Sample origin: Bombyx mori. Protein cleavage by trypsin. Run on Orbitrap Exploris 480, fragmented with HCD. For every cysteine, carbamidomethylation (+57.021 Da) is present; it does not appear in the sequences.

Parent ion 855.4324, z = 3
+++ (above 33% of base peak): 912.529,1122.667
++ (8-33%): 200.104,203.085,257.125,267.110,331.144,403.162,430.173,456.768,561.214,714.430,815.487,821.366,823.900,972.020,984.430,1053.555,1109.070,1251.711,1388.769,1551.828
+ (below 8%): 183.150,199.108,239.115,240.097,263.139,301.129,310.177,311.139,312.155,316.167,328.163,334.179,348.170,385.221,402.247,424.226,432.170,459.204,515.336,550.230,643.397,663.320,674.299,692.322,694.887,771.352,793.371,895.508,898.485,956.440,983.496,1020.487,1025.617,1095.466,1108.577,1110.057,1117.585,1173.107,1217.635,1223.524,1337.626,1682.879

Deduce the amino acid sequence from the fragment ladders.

Neutral mass 2563.275 Da (precursor m/z 855.4324, 3+).

y ladder from the C-terminus, baseline water + proton = 19.018:
y ion 402.247: +383.229 = a gap of unknown composition
y ion 515.336: +113.089 = L/I
y ion 643.397: +128.061 = Q
y ion 714.430: +71.033 = A
y ion 815.487: +101.057 = T
y ion 912.529: +97.042 = P
y ion 1025.617: +113.088 = L/I
y ion 1122.667: +97.050 = P
y ion 1251.711: +129.044 = E
y ion 1388.769: +137.058 = H
y ion 1551.828: +163.059 = Y
y ion 1682.879: +131.051 = M
Subtracting the last y ion from MH+: 881.40 = a gap of unknown composition

b series, N-terminal end first, starting from the mass of a proton (1.007):
b2 203.085: +202.078 = a gap that could be A + M, or D + S, or T + T
b3 331.144: +128.059 = Q
b4 459.204: +128.060 = Q

From b 459.204, y 1682.879 and the neutral mass: 423.21 = a gap of unknown composition

Partial sequence: [202.078 Da]QQ[423.21 Da]MYHEPLPTAQL[383.229 Da]. Read L as L or I.

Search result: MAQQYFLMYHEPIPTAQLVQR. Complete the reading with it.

Gap 202.078 -> MA (202.078)
Gap 423.21 -> YFL (423.216)
Gap 383.229 -> VQR (383.228)
Peptide mass: 2563.272 Da (calculated).

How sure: 99%
Peak assignments:
- 199.11: internal PT
- 200.10: internal AQ
- 203.09: b2
- 239.12: internal HE-CO
- 257.13: internal QQ
- 267.11: internal HE
- 301.13: internal YH
- 311.14: internal YF
- 328.16: internal AQQ
- 331.14: b3
- 385.22: y3-NH3
- 402.25: y3
- 424.23: internal YFL
- 430.17: internal YHE
- 432.17: internal MYH
- 456.77: y8++
- 459.20: b4
- 515.34: y4
- 561.21: internal MYHE
- 643.40: y5
- 694.89: y12++
- 714.43: y6
- 815.49: y7
- 895.51: y8-NH3
- 898.49: y15++
- 912.53: y8
- 972.02: y16++
- 1025.62: y9
- 1053.56: y17++
- 1108.58: y18-H2O++
- 1109.07: y18-NH3++
- 1117.59: y18++
- 1122.67: y10
- 1173.11: y19-NH3++
- 1251.71: y11
- 1388.77: y12
- 1551.83: y13
- 1682.88: y14